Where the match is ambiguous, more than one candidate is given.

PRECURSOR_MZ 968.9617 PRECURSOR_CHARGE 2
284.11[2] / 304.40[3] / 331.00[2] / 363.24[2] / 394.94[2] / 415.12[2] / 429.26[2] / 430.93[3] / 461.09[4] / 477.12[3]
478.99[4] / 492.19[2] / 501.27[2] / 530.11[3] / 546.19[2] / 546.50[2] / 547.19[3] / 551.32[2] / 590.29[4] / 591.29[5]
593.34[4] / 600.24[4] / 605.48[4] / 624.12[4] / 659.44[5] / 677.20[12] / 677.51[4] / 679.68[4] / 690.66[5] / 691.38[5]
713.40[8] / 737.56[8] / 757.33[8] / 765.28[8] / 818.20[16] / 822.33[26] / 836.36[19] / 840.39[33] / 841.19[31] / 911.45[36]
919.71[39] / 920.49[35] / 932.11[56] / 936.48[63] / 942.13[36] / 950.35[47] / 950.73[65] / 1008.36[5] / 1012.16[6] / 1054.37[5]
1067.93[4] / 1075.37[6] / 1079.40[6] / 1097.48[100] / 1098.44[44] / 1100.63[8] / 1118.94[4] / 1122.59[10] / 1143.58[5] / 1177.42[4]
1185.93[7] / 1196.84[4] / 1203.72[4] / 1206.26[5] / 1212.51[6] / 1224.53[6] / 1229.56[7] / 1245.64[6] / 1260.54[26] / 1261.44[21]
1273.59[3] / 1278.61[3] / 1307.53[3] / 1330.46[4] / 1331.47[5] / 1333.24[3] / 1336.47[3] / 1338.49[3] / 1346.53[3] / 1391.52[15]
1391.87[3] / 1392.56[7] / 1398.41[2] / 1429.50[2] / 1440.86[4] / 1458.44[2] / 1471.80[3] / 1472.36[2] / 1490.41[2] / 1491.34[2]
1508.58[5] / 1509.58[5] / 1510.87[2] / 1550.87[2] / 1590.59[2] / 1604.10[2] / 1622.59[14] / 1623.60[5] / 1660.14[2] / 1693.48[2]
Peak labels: b4 at 415.12 | y4 at 429.26 | b5 at 546.19 | b6 at 677.20 | y7 at 713.40 | b7-H2O at 822.33 | b7 at 840.39 | b9 at 1008.36 | y11-H2O at 1079.40 | y11 at 1097.48 | y11 iso1 at 1098.44 | b11 at 1224.53 | y12 at 1260.54 | y12 iso1 at 1261.44 | b12 at 1338.49 | y13 at 1391.52 | b14 at 1508.58 | b14 iso1 at 1509.58 | b15 at 1622.59
Likeliest peptide: ALETMMYPASENGINPAK
Certainty: 0.99
PTMs: none | Elemental formula: C83H133N21O28S2 | Precursor mass error: +0.9 ppm | Share of listed intensity explained: 32% | Backbone bonds with an ion: 9 of 17 | Neutral mass: 1935.909 Da | Residues the ladder does not order: A1-T4, P8-A9, S10-E11, G13-I14, P16-K18

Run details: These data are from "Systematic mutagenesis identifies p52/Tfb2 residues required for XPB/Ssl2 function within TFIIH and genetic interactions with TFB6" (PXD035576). Sample organism: Saccharomyces cerevisiae. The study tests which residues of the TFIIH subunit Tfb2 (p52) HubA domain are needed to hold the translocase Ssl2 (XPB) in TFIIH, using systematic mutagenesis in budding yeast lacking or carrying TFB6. Rad3-protein A IgG-Dynabead pull-down from whole-cell extract, TEV elution, S-Trap trypsin digestion; Easy nLC1000 C18 nano-LC, 60 min gradient; Orbitrap Eclipse DDA with ion-trap CID MS2; MaxQuant label-free iBAQ. Sample details: material: Rad3-protein A immunoprecipitate (TFIIH) from whole-cell extract; medium: CSM minus leucine; extract: IgG pull-down, TEV elution, trypsin digest. Enzyme used for proteolysis: trypsin. The spectra were recorded on Orbitrap Eclipse. The fragment scans are low resolution (about ±0.5 m/z).